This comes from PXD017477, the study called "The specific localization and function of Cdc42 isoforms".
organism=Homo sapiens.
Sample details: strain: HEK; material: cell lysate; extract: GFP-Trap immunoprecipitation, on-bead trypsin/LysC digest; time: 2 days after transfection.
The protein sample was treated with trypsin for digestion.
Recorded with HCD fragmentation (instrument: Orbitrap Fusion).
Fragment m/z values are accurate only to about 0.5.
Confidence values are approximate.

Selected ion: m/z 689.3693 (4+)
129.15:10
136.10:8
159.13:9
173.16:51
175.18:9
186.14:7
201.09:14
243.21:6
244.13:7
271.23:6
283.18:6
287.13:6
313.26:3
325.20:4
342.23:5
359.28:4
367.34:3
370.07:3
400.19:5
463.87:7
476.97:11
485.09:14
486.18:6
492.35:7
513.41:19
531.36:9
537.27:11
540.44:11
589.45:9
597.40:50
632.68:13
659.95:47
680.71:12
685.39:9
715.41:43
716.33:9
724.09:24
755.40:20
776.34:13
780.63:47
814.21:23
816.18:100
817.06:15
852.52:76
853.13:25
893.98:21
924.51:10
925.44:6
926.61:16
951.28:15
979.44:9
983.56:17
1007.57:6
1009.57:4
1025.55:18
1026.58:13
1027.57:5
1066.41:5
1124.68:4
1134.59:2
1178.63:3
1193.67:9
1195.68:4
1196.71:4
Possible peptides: {"VGDKLLEVNGVALQGAEHHEAVEALR": 0.99}
Modified residues: none; Matched intensity: 45%; Protein's organism: Homo sapiens; Neutral mass: 2753.448 Da; Order taken from the database: V1-K4, L5-E7, G15-E17, H19-E23, A24-L25
Peak assignments:
129.15:10 a2
136.10:8 ?
159.13:9 ?
173.16:51 ?
175.18:9 y1
186.14:7 ?
201.09:14 b4^2
243.21:6 ?
244.13:7 a3
271.23:6 y2-NH3
283.18:6 ?
287.13:6 ?
313.26:3 ?
325.20:4 ?
342.23:5 y3-NH3
359.28:4 y3
367.34:3 ?
370.07:3 ?
400.19:5 b4
463.87:7 ?
476.97:11 ?
485.09:14 b9^2
486.18:6 ?
492.35:7 ?
513.41:19 b5 or b10^2
531.36:9 y9^2
537.27:11 ?
540.44:11 ?
589.45:9 ?
597.40:50 ?
632.68:13 ?
659.95:47 y12^2
680.71:12 ?
685.39:9 ?
715.41:43 ?
716.33:9 ?
724.09:24 y13^2
755.40:20 b7
776.34:13 ?
780.63:47 y14^2
814.21:23 ?
816.18:100 y15^2
817.06:15 ?
852.52:76 ?
853.13:25 ?
893.98:21 y17^2
924.51:10 y8
925.44:6 y8 M+1
926.61:16 ?
951.28:15 y18^2
979.44:9 ?
983.56:17 ?
1007.57:6 b10-H2O
1009.57:4 ?
1025.55:18 b10
1026.58:13 b10 M+1
1027.57:5 ?
1066.41:5 ?
1124.68:4 b11
1134.59:2 ?
1178.63:3 ?
1193.67:9 ?
1195.68:4 b12
1196.71:4 ?